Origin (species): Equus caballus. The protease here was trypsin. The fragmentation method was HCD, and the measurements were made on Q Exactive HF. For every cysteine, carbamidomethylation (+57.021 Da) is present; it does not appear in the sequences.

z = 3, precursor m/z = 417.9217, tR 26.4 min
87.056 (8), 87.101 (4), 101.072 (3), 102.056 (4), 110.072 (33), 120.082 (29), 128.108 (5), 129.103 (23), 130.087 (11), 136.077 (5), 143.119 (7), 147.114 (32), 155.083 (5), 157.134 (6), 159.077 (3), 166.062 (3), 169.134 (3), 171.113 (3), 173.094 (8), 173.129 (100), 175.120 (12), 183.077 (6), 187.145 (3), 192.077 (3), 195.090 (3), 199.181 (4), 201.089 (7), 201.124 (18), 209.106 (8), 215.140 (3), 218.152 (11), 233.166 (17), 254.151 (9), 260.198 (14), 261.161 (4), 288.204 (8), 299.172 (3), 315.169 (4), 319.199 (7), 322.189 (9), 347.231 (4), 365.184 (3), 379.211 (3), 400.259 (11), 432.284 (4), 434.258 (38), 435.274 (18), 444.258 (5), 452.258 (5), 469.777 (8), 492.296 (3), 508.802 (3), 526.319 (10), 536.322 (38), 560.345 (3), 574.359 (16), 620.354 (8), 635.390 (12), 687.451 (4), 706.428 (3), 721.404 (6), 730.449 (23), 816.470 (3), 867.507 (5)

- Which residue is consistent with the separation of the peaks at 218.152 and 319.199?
  Delta = 101.047; match: threonine (T) (residue mass 101.048).

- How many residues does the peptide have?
  12 amino acid residues.

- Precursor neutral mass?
  With 1.00728 as the proton mass, (m/z − 1.00728) × 3 = 1250.743 Da.

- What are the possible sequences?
  SLLAHGLQLTAK, probability 99%

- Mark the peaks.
  147.114: y1, 218.152: y2, 319.199: y3, 432.284: y4, 560.345: y5, 730.449: y7, 867.507: y8, 434.258: y8++, 469.777: y9++, 526.319: y10++, 201.124: b2, 129.103: y1-H2O, 130.087: y1-NH3, 508.802: b10-H2O++, 173.129: a2, 143.119: GL-CO internal, 155.083: TA-H2O internal, 171.113: GL internal, 173.094: TA internal, 187.145: LT-CO internal, 195.090: HG internal, 209.106: AH internal, 215.140: LT internal, 299.172: GLQ internal, 322.189: LAH internal, 379.211: LAHG internal, 435.274: LLAH internal, 101.072: Imm-Q, 110.072: Imm-H

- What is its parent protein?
  Myeloid cell nuclear differentiation antigen (MNDA, A0A9L0S3Z2), residues 27 to 38.

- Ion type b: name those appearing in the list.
  b2.